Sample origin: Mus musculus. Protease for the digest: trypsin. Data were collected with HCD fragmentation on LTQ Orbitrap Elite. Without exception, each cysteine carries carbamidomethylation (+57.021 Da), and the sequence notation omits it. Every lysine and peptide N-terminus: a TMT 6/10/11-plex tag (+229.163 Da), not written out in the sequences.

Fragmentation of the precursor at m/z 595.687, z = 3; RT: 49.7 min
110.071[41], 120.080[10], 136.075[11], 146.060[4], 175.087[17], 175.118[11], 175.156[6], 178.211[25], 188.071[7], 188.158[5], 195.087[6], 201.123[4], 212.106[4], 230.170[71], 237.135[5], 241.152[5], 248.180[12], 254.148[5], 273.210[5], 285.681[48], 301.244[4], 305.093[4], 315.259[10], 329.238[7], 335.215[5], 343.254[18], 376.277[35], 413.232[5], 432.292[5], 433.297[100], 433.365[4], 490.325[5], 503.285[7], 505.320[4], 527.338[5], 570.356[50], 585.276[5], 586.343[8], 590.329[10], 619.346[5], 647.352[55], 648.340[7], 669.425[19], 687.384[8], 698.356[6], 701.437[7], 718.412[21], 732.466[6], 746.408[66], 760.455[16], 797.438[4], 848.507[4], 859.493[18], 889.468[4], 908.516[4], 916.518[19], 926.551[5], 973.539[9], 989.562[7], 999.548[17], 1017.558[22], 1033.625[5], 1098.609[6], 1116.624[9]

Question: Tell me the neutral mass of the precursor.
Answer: Neutral mass = 3 × (m/z − 1.00728) = 1784.039 Da.

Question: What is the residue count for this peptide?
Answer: Length: 13 residues.

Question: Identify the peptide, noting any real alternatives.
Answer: LCSGVLGTVVHGK (prob. 99%)

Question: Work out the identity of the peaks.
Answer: imm. H (110.071) | internal HG (195.087) | internal TV (201.123) | tag ion (230.170) | internal VH (237.135) | y3++ (285.681) | internal CSG (305.093) | a1 (315.259) | y4++ (335.215) | b1 (343.254) | y1 (376.277) | y2 (433.297) | b2 (503.285) | y3 (570.356) | y4 (669.425) | a5 (718.412) | b5 (746.408) | b6 (859.493) | b7 (916.518) | a8 (989.562) | b8-H2O (999.548) | b8 (1017.558) | b9-H2O (1098.609) | b9 (1116.624)